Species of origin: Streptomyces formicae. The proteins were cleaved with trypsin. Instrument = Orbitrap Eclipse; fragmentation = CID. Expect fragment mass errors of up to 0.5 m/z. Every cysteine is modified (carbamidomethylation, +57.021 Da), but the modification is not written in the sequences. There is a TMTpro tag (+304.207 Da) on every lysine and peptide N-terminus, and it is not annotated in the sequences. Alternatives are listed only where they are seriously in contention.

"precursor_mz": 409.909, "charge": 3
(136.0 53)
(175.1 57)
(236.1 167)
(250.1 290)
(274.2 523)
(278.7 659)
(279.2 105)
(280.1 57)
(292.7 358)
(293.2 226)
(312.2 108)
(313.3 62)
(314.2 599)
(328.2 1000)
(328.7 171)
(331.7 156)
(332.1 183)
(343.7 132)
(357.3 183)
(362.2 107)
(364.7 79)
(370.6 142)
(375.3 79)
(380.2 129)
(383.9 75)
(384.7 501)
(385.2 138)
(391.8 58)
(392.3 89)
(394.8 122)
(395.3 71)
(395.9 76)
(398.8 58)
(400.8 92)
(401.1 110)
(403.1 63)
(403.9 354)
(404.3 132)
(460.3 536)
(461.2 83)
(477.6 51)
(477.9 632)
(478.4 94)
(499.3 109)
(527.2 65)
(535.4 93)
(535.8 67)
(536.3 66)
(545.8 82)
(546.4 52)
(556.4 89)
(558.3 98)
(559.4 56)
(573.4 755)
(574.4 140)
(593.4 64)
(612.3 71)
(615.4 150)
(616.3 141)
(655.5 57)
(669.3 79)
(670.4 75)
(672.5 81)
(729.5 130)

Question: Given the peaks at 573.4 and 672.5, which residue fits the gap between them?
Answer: The two peaks differ by 99.1; this matches valine (V), residue mass 99.1.

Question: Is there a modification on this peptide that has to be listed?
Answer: None to report.

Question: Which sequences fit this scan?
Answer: GHGVLGEVR (prob. 99%)

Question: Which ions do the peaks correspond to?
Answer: 175.1 is y1, 250.1 is b2²⁺, 274.2 is y2, 278.7 is b3²⁺, 328.2 is b4²⁺, 362.2 is b1, 384.7 is b5²⁺, 403.9 is prec-H2O³⁺, 460.3 is y4, 461.2 is y4 isotope, 477.9 is b7²⁺, 499.3 is b2, 527.2 is b8²⁺, 556.4 is b3, 573.4 is y5, 574.4 is y5 isotope, 655.5 is b4, 672.5 is y6, 729.5 is y7

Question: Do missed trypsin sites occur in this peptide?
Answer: No.